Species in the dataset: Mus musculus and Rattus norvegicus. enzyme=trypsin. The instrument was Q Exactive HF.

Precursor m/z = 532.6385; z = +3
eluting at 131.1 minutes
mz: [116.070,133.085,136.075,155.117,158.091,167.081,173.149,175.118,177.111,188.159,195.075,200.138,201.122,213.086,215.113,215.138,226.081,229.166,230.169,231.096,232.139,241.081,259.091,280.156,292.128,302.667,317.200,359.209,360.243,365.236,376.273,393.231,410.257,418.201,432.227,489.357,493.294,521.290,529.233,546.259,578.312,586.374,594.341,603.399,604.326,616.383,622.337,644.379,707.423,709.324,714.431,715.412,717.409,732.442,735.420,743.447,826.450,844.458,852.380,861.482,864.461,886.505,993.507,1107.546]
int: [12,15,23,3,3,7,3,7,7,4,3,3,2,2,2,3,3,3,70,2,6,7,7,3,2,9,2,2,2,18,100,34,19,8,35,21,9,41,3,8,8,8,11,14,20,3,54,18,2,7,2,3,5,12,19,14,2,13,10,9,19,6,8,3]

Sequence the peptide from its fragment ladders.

The precursor's neutral mass is 1594.894 Da, given m/z 532.6385 and charge 3+.

y series read C-terminus first; origin at water plus a proton (19.018):
y1 376.273: +357.255 = K(+229.16)
y2 489.357: +113.084 = L/I
y3 603.399: +114.042 = N
y4 732.442: +129.043 = E
y5 861.482: +129.040 = E
Whole peptide (MH+) minus the last y ion: 734.42 = an unresolved gap

b series, N-terminal end first, starting from the mass of a proton (1.007):
b1 393.231: +392.224 = Y with the terminal +229.16
b2 521.290: +128.059 = Q
b3 622.337: +101.047 = T
b4 735.420: +113.083 = L/I
b5 864.461: +129.041 = E
b6 993.507: +129.046 = E
b7 1107.546: +114.039 = N
The whole peptide (MH+ - H2O) lies 470.34 above the last b ion, matching a gap that fits K(+229.16) + L/I (order open)

(+229.16)-YQTIEENIK(+229.16) matches; calculated mass 1594.897 Da. The steps do not tell L from I, so the letters chosen there are not shown by the ladders.

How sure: firm
Peak labels:
* 136.075 = Y immonium
* 215.138 = internal-TI
* 230.169 = intact tag
* 231.096 = internal-EE-CO
* 241.081 = internal-EE-H2O
* 259.091 = internal-EE
* 359.209 = y7+++
* 365.236 = a1
* 376.273 = y1
* 393.231 = b1
* 489.357 = y2
* 493.294 = a2
* 521.290 = b2
* 586.374 = y3-NH3
* 594.341 = a3
* 603.399 = y3
* 604.326 = b3-H2O
* 622.337 = b3
* 707.423 = a4
* 714.431 = y4-H2O
* 715.412 = y4-NH3
* 717.409 = b4-H2O
* 732.442 = y4
* 735.420 = b4
* 844.458 = y5-NH3
* 861.482 = y5
* 864.461 = b5
* 993.507 = b6
* 1107.546 = b7